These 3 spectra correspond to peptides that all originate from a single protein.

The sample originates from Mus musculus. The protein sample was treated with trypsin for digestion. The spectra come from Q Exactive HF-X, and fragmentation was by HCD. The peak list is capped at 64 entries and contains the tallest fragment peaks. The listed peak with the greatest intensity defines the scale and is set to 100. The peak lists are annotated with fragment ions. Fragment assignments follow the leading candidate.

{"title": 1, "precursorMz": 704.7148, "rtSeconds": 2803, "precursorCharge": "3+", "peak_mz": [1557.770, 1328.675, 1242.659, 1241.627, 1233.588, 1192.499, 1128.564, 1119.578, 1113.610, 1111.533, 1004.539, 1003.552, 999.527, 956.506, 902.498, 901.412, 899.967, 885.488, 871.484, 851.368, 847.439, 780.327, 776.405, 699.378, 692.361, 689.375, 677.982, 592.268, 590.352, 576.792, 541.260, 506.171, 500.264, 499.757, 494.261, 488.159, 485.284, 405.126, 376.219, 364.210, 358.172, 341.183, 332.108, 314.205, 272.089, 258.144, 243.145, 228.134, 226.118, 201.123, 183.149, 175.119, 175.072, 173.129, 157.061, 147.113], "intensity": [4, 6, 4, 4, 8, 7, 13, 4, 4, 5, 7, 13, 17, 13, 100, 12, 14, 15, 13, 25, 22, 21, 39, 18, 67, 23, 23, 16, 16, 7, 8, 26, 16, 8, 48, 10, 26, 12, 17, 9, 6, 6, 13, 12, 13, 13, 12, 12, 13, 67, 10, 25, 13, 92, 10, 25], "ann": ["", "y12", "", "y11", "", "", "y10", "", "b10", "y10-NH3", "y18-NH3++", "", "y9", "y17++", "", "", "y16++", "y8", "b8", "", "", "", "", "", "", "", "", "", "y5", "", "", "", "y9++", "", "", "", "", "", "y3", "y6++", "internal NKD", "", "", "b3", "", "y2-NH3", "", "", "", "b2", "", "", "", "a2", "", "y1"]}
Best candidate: SLLNKDLSLENGTHTLTQK
Est. probability: 0.99
Close rivals: none
Likely co-fragmented peptide: SSDDTPLPTPSYK, 2+, precursor 704.34. Ions: b2 175.072, b4 405.126, y4 494.261, b5 506.171, y6 692.361, y8 902.498, y9 1003.552

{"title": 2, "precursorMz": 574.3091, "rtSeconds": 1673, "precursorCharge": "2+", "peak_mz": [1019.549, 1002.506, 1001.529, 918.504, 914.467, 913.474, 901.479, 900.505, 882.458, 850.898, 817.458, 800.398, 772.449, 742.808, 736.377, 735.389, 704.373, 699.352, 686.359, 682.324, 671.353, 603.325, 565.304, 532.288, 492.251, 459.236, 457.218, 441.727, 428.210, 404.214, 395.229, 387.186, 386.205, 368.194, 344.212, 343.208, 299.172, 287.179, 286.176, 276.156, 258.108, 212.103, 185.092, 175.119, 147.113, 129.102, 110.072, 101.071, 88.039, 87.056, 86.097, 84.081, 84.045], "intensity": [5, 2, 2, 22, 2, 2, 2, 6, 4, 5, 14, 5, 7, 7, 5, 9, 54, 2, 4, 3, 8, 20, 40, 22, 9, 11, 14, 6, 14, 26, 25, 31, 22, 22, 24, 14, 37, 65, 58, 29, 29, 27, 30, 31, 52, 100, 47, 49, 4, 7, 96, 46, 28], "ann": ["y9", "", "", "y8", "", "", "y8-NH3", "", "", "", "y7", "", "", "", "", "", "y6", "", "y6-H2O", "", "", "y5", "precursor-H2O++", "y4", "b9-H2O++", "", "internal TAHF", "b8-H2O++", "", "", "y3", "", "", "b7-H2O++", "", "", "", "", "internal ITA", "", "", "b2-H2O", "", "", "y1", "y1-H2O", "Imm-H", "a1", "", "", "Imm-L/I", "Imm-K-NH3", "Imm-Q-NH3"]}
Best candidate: QTTITAHFTK
Est. probability: 0.99
Close rivals: none

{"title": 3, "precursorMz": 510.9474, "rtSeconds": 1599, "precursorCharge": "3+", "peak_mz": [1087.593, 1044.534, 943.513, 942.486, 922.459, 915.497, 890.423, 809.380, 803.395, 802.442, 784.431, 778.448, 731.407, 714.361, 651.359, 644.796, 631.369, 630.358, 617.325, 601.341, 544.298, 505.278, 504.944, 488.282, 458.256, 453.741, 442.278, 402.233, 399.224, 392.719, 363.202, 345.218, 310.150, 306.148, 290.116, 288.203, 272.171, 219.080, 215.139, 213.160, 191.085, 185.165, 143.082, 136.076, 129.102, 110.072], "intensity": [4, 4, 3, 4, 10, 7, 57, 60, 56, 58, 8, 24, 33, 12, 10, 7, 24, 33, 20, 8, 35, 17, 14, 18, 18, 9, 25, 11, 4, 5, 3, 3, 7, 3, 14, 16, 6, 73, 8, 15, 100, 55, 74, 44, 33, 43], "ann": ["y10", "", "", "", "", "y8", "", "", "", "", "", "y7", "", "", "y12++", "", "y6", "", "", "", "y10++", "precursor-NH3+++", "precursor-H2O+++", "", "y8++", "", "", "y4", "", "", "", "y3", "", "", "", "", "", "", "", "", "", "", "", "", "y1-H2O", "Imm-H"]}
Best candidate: QTTITAHFTKGPTK
Est. probability: 0.99
Close rivals: none

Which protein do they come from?
DNA (cytosine-5)-methyltransferase 1 (Dnmt1, P13864).